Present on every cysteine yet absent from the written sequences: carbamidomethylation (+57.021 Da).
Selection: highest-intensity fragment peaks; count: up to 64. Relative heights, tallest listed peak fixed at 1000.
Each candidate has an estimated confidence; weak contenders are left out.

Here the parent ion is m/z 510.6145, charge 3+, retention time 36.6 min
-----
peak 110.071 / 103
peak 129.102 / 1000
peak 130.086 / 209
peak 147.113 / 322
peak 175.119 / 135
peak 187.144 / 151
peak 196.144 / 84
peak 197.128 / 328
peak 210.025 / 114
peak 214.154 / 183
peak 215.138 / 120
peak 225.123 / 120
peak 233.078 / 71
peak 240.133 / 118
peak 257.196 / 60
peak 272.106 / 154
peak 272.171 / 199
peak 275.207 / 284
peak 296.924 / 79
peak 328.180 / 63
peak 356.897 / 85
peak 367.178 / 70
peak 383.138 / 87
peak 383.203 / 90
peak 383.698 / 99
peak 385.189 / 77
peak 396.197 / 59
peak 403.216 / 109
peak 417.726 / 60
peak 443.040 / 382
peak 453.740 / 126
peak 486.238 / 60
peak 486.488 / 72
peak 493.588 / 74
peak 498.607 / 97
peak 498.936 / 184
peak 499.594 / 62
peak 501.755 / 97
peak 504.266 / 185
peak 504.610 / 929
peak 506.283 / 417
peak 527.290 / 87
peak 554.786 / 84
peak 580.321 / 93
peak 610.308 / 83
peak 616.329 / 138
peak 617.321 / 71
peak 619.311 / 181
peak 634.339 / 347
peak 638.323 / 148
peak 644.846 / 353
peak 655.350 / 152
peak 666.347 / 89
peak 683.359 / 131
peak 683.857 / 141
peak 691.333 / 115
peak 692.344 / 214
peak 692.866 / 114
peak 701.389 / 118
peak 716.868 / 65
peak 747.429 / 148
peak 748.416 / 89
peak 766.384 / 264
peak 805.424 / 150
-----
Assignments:
* 147.113 = y_1 +K
* 275.207 = y_2 +K
* 634.339 = y_5 +ETE
* 747.429 = y_6 +L
* 580.321 = y_9^2 +RQQ
* 644.846 = y_10^2 +E
* 701.389 = y_11^2 +L
* 527.290 = b_4
* 655.350 = b_5 +Q
* 328.180 = b_5^2
* 129.102 = y_1-H2O
* 130.086 = y_1-NH3
* 257.196 = y_2-H2O
* 616.329 = y_5-H2O
* 225.123 = b_2-NH3
* 638.323 = b_5-NH3
* 766.384 = b_6-NH3
* 383.203 = b_6-H2O^2
* 383.698 = b_6-NH3^2
* 504.266 = b_8-H2O^2
* 554.786 = b_9-H2O^2
* 619.311 = b_10-H2O^2
* 683.359 = b_11-H2O^2
* 683.857 = b_11-NH3^2
* 214.154 = a_2
* 504.610 = parent-H2O^3
Leading candidate: QLERQQLETEKK
Match probability: 99%
Modified residues: none | Elemental formula: C64H112N20O23 | Calculated monoisotopic mass: 1528.8209 Da | Precursor mass error: +0.5 ppm | Intensity explained: 55% | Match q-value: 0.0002 | Observed mass: 1528.822 Da | Order not shown by the fragments: E8-E10

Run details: Organisms in this study: Homo sapiens and Mus musculus. The protease used was trypsin. Note that the instrument was Q Exactive.